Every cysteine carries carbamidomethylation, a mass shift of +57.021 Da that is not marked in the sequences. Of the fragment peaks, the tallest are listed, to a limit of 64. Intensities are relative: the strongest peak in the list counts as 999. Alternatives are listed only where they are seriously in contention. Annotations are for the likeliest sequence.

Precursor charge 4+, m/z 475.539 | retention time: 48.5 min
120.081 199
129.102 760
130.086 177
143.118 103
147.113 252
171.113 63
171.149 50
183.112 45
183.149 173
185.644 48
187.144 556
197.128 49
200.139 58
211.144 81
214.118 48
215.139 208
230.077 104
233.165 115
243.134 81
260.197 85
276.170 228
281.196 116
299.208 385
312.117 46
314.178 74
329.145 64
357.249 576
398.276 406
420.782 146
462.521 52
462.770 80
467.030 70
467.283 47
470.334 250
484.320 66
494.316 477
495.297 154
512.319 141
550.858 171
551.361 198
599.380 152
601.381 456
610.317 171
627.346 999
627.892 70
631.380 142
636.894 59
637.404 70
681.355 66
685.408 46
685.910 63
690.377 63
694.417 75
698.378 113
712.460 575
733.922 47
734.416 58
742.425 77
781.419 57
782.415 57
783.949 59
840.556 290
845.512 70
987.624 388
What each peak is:
y1 +K	147.11
y2 +L	260.20
y3 +P	357.25
y4 +L	470.33
y5 +E	599.38
y6 +L	712.46
y7 +K	840.56
y7^2	420.78
y8 +F	987.62
y8^2	494.32
y9^2 +I	550.86
y10^2 +T	601.38
y11^2 +A	636.89
y12^2 +D	694.42
b2 +KA	200.14
b3 +V	299.21
b4 +V	398.28
b5 +N	512.32
b6 +D	627.35
b6^2	314.18
b7 +A	698.38
y1-18	129.10
y1-17	130.09
y11-18^2	627.89
y12-18^2	685.41
y13-18^2	742.43
b2-17	183.11
b3-18	281.20
b5-17	495.30
b6-17	610.32
b7-17	681.36
b8-18	781.42
AV-28 internal	143.12
AV internal	171.11
LP-28 internal	183.15
TI-28 internal	187.14
TI-18 internal	197.13
LP internal	211.14
VN internal	214.12
TI internal	215.14
ND internal	230.08
LE internal	243.13
FK internal	276.17
VND internal	329.15
immonium F	120.08
y9^2 M+1	551.36
y12-18^2 M+1	685.91
b8-18 M+1	782.42
Putative IDs:
1. KAVVNDATIFKLELPLK 99%
Modified residues: none; Explained intensity: 90%; Species: Homo sapiens; Order taken from the database: K1-A2

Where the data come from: The sample was sourced from Homo sapiens. Precursors were fragmented using HCD.